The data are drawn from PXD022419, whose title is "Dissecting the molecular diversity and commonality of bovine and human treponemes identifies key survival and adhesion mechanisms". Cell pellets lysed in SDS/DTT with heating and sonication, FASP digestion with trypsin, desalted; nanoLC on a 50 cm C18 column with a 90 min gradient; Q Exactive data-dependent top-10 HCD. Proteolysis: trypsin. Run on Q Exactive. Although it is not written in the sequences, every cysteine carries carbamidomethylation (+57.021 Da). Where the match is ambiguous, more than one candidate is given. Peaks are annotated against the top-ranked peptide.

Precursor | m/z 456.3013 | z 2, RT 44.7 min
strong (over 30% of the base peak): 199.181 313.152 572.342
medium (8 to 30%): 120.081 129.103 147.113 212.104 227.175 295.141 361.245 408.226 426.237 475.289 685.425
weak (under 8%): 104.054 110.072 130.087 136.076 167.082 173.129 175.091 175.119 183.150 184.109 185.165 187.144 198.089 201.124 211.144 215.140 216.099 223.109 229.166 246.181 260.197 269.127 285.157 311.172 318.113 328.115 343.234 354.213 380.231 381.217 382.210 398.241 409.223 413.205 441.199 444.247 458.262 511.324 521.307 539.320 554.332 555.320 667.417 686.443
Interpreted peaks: y1 at 147.113, y2 at 260.197, y3 at 361.245, y4 at 475.289, y5 at 572.342, y6 at 685.425, b2 at 227.175, y1-H2O at 129.103, y1-NH3 at 130.087, y3-H2O at 343.234, y4-NH3 at 458.262, y5-H2O at 554.332, y6-H2O at 667.417, a2 at 199.181, int(IP-CO) at 183.150, int(PN-CO) at 184.109, int(TL-CO) at 187.144, int(NT-H2O) at 198.089, int(IP) at 211.144, int(PN) at 212.104, int(TL) at 215.140, int(NT) at 216.099, int(PNT-H2O) at 295.141, int(PNT) at 313.152, int(IPNT) at 426.237
Proposed sequence: LIIPNTLK
Est. probability: 99%
Modified residues: none
Formula: C43H78N10O11
Monoisotopic mass: 910.5852 Da
Precursor error: +3.2 ppm
From protein: TPM domain-containing protein (HMPREF9195_01830, A0AA87TEE7)
Order taken from the database: none